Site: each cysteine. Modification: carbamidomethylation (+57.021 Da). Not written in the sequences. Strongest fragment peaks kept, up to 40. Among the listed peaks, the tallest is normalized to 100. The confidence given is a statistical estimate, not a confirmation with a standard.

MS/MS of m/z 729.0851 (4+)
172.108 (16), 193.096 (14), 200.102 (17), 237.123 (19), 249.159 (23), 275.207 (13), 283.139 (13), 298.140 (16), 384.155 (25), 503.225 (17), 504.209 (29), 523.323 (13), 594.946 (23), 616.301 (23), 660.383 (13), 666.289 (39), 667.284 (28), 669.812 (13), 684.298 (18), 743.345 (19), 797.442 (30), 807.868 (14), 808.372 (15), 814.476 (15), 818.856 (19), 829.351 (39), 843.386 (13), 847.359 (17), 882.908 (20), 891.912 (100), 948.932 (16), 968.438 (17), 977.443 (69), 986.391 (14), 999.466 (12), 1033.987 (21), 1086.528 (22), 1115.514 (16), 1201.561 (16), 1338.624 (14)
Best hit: QATYGYYLGNPAEFHDSSDHHTFKK
Certainty: secure, 99%
PTMs: none; Theoretical neutral mass: 2912.3154 Da; Intensity explained: 83%; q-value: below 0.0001; Protein's organism: Homo sapiens
Fragment annotation: 891.912 = y15(2+); 977.443 = y17(2+); 666.289 = b6-H2O; 829.351 = b7-H2O; 797.442 = y6; 504.209 = b5-NH3; 384.155 = internal-YGY; 594.946 = y15(3+); 1086.528 = y9; 1033.987 = y18(2+); 882.908 = y15-H2O(2+); 743.345 = y12(2+); 684.298 = b6; 847.359 = b7; 200.102 = b2; 968.438 = y17-H2O(2+); 503.225 = b5-H2O; 1115.514 = y19(2+); 1201.561 = y10; 172.108 = a2; 948.932 = y16(2+); 298.140 = internal-PAE; 808.372 = y13(2+) isotope; 1338.624 = y11; 807.868 = y13(2+); 283.139 = b3-H2O; 660.383 = y5; 843.386 = y14(2+); 523.323 = y4; 669.812 = y11(2+); 275.207 = y2; 999.466 = b9-H2O

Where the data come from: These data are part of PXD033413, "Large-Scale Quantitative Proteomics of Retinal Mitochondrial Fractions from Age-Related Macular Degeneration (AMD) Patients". Material from Homo sapiens was analysed. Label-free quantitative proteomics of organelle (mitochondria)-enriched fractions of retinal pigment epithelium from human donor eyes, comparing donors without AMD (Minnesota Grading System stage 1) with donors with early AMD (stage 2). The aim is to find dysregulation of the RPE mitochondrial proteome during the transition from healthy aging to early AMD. Conditions of this sample: material: retinal pigment epithelium, organelle-enriched fraction; clinical group: early AMD (Minnesota Grading System stage 2). Digestion protease: trypsin. Which instrument? Orbitrap Fusion Lumos.